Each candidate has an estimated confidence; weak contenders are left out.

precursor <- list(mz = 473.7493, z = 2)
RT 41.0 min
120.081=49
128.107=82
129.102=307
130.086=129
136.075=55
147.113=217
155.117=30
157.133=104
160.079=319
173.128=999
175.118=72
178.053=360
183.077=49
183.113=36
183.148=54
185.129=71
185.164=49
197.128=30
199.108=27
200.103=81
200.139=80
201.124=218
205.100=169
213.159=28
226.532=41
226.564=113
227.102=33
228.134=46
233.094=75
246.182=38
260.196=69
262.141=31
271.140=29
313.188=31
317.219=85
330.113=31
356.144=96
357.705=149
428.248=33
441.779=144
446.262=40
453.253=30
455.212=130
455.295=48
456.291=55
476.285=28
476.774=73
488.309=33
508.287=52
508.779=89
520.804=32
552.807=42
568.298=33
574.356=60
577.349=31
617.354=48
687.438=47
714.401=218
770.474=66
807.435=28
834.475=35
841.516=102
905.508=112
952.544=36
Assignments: y1+ = 147.113, y2+ = 260.196, y4+ = 488.309, y5+ = 617.354, y6+ = 714.401, y6++ = 357.705, b2+ = 233.094, y1-H2O+ = 129.102, y1-NH3+ = 130.086, a2+ = 205.100
Leading candidate: MTPEEVIK
Confidence: almost certain
Modified residues: none; Molecular formula: C41H71N9O14S; Calculated monoisotopic mass: 945.4841 Da; Bond coverage: 5 of 7; Observed mass: 945.484 Da

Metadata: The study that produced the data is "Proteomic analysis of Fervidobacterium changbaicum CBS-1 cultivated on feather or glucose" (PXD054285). Biological source: Fervidobacterium changbaicum. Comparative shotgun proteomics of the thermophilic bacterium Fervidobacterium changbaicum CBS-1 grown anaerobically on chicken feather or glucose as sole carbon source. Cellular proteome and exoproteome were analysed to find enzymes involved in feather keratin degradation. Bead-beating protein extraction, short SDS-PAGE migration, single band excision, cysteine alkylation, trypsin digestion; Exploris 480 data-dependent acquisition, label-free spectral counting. Recorded for this sample: strain: CBS-1; genome: CP026721. Protease used: trypsin. The mass spectrometer was Orbitrap Exploris 480.